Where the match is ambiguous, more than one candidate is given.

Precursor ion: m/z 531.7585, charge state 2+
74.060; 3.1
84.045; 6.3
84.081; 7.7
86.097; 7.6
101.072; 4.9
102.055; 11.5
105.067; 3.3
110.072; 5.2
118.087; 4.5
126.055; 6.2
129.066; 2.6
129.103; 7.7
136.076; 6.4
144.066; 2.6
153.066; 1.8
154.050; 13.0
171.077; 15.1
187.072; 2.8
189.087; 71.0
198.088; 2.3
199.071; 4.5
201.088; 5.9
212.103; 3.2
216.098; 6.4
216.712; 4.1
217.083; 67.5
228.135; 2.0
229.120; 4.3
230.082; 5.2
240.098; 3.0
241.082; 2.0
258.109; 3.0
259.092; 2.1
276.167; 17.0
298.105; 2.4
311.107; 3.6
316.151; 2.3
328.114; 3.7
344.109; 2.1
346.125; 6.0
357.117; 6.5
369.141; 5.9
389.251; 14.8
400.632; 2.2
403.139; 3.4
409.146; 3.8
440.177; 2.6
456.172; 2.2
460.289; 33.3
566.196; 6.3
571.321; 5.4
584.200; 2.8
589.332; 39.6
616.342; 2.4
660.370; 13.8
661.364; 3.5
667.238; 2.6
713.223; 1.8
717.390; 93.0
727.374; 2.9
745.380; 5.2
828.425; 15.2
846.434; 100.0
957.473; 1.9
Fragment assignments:
y2 +RT	276.167
y3 +I	389.251
y4 +A	460.289
y5 +E	589.332
y6 +A	660.370
y7 +G	717.390
y8 +E	846.434
b2 +SE	217.083
b3 +E	346.125
y1-H2O	102.055
y5-H2O	571.321
y8-H2O	828.425
y9-H2O	957.473
b2-H2O	199.071
b3-H2O	328.114
b5-H2O	456.172
a2	189.087
int. GA-CO	101.072
int. GA	129.066
int. EG	187.072
int. AE	201.088
int. EGA-H2O	240.098
int. EE-H2O	241.082
int. EGA	258.109
int. EE	259.092
T immonium	74.060
E-H2O immonium	84.045
L/I immonium	86.097
Match: SEEGAEAIRT
Confidence in the match: 0.99
Alternative assignments: none in contention
Formula: C42H71N13O19
Calculated mass: 1061.4989 Da
Error: +3.3 ppm
Share of listed intensity explained: 77%
Bond coverage: 7 of 9
Protein match: AP-5 complex subunit zeta-1 (AP5Z1, O43299)
Taxon: Homo sapiens
Residues whose order the peaks leave open: S1-E2, R9-T10

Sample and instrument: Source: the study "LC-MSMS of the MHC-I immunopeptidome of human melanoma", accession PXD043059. The sample under study is from Homo sapiens. Peptides analyzed as is, no protease digest. The mass spectrometer was orbitrap.